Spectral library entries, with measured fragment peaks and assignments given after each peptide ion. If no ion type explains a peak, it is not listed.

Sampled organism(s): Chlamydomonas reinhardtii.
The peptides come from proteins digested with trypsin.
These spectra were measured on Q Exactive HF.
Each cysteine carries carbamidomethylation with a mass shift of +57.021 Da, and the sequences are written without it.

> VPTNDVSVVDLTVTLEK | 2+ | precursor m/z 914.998
130.086 / 1 <y(1)-NH3>
147.113 / 2 <y(1)>
169.134 / 4 <a(2)>
197.129 / 4 <b(2)>
199.108 / 2 <int. PT>
215.140 / 2 <int. LT>
258.145 / 7 <y(2)-H2O>
276.157 / 3 <y(2)>
298.177 / 2 <b(3)>
331.122 / 3 <int. TND>
389.239 / 6 <y(3)>
428.178 / 29 <int. PTND>
490.286 / 22 <y(4)>
527.247 / 28 <b(5)>
626.314 / 6 <b(6)>
1017.578 / 28 <y(9)>
1203.678 / 100 <y(11)>
Probability: 0.99

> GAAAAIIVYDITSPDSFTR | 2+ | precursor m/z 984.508
200.103 / 1 <b(3)>
271.140 / 4 <b(4)>
314.183 / 3 <a(5)>
342.178 / 13 <b(5)>
427.266 / 5 <a(6)>
455.262 / 12 <b(6)>
510.266 / 16 <y(4)>
568.347 / 4 <b(7)>
705.323 / 5 <y(6)-NH3>
722.347 / 16 <y(6)>
809.380 / 16 <y(7)>
910.425 / 20 <y(8)>
1006.488 / 2 <y(9)-NH3>
1023.511 / 36 <y(9)>
1138.536 / 34 <y(10)>
1301.604 / 93 <y(11)>
1400.671 / 97 <y(12)>
1513.751 / 100 <y(13)>
1626.830 / 17 <y(14)>
Probability: 0.99